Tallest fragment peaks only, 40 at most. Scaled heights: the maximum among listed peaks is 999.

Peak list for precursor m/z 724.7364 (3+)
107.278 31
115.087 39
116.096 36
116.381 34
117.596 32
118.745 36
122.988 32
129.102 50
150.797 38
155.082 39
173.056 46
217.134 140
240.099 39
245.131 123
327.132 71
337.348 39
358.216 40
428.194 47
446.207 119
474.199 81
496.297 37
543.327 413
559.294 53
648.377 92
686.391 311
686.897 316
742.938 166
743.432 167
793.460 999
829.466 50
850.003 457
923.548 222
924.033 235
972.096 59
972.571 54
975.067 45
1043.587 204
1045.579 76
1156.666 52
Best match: DGGPFITLPLVFTRDPLTGR, good, 90%
Molecular formula: C100H158N26O28 | Theoretical neutral mass: 2171.1739 Da | Precursor mass error: +6.2 ppm | Bonds covered: 8 of 19 | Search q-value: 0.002 | Source protein: 4-hydroxy-3-polyprenylbenzoate decarboxylase (SAMN02745219_02523, A0A1M6J693) | Precursor neutral mass: 2171.187 Da | Peptide ends: one end was not made by the enzyme
Assignments: {"internal-GP": 155.082, "b2": 173.056, "internal-PF-CO": 217.134, "internal-PF": 245.131, "b4": 327.132, "internal-PFI": 358.216, "a5": 446.207, "b5": 474.199, "y5": 543.327, "y17^3+": 648.377, "y12^2+": 686.391, "y12^2+ isotope": 686.897, "y13^2+": 742.938, "y14^2+": 793.460, "y15^2+": 850.003, "y16^2+": 923.548}

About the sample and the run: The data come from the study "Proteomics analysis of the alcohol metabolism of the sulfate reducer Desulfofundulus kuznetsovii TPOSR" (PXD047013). The sample was taken from Desulfofundulus sp. TPOSR. Enzyme: trypsin. Precursors were fragmented using HCD; instrument: Orbitrap Exploris 480.